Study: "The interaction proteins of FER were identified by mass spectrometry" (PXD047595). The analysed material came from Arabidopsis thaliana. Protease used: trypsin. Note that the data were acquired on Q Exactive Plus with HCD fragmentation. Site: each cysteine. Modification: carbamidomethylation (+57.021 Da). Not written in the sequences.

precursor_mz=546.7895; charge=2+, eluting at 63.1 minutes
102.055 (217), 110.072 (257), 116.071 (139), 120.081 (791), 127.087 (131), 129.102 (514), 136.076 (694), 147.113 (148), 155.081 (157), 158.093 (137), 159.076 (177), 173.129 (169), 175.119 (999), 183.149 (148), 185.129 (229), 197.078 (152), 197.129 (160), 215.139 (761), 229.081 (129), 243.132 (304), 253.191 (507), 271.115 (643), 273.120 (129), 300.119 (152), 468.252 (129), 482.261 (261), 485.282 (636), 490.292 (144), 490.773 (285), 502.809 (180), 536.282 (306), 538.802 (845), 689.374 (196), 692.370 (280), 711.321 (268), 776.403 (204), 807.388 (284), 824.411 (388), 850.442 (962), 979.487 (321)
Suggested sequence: IEGTGVFVDR (99%)
Elemental formula: C48H77N13O16 | Share of listed intensity explained: 40% | Measured neutral mass: 1091.564 Da | Order taken from the database: G3-T4, G5-V6, F7-D9
Assignments:
175.119	y1+
536.282	y4+
692.370	y6+
850.442	y8+
979.487	y9+
243.132	b2+
158.093	y1-NH3+
273.120	y2-NH3+
776.403	y7-NH3+
215.139	a2+
102.055	imm(E)
120.081	imm(F)